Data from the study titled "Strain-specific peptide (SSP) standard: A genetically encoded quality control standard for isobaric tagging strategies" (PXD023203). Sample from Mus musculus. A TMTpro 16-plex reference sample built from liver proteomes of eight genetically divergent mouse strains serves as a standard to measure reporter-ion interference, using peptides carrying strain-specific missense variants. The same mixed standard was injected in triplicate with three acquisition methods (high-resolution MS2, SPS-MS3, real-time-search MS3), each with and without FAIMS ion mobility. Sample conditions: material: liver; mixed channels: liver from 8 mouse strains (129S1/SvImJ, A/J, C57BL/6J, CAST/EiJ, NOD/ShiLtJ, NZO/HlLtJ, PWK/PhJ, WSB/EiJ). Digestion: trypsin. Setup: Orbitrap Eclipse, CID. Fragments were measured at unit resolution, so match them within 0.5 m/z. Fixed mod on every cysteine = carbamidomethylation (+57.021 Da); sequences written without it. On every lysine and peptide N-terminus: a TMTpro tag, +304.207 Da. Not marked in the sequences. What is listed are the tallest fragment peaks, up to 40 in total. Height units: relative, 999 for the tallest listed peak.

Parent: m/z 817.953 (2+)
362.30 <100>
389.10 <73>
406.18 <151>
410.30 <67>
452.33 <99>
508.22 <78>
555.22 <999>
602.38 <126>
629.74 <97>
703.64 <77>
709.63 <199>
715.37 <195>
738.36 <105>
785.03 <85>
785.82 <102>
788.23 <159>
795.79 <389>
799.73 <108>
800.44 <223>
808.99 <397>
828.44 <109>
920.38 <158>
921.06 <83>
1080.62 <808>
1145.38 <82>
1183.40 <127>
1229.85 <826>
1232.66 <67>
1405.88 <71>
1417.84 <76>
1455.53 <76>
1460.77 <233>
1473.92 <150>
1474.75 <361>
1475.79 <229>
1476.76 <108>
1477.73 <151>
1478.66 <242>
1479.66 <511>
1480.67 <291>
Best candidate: TPVLLHDHNER (98%)
Modified residues: only the fixed ones | Monoisotopic mass: 1633.8861 Da | Bond coverage: 6 of 10 | Protein's organism: Mus musculus | Order not shown by the fragments: P2-V3, H6-D7, H8-E10
What each peak is:
* 406.18 = b1
* 508.22 = y8-H2O++
* 555.22 = y4
* 602.38 = b3
* 715.37 = b4
* 808.99 = p-H2O++
* 828.44 = b5
* 920.38 = y7
* 1080.62 = b7
* 1460.77 = b10